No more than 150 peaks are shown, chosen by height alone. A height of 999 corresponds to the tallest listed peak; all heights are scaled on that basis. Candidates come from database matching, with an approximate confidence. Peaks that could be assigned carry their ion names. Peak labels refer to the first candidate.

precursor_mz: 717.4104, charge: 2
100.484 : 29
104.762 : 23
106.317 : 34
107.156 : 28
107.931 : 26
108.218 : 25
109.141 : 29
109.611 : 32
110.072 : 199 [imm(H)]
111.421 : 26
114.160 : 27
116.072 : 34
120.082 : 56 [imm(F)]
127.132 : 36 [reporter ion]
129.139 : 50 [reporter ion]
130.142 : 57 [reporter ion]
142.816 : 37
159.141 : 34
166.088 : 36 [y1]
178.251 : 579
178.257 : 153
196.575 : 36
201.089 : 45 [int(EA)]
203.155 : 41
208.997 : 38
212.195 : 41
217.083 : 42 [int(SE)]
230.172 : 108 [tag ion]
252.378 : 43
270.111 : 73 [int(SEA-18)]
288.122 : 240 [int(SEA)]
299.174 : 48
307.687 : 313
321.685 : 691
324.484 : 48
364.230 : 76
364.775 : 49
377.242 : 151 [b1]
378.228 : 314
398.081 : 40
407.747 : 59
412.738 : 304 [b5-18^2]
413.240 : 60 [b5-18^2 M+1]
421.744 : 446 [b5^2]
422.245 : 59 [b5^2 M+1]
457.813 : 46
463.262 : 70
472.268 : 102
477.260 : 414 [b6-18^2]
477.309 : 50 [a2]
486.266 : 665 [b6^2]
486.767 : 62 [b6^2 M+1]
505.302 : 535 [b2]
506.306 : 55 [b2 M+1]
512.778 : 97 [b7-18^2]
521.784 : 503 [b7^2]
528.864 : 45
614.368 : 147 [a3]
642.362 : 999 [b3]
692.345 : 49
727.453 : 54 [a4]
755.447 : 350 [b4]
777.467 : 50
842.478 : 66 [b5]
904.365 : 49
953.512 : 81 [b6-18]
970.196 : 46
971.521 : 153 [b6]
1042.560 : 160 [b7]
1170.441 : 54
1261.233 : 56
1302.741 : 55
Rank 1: (tmt)-FQHLSEALLF [0.99]
PTMs: a TMT 6/10/11-plex tag on the N-terminus
Elemental formula: C66[13C]4H105N14[15N]O17
Theoretical neutral mass: 1432.7917 Da
Error: +10.1 ppm
Matched intensity: 64%
Cleavages seen: 8 of 9
Protein match: Oligoendopeptidase, M3 family (Dhaf_2943, B8FYP3)
Protein positions: 411-420
Precursor neutral mass: 1432.806 Da
Order taken from the database: none

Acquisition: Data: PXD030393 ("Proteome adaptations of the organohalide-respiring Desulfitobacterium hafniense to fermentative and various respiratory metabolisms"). Sampled organism(s): Desulfitobacterium hafniense DCB-2. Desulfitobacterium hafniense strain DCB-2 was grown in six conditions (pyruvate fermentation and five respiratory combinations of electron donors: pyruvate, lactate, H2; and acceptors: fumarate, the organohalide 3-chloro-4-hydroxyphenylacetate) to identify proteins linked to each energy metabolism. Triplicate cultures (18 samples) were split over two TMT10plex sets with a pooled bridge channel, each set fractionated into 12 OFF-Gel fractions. Conditions of this sample: strain: DCB-2; material: cells; extract: OFF-Gel peptide fraction; fraction: 04. Protease for the digest: trypsin. Instrument: Orbitrap Fusion Lumos; fragmentation: HCD.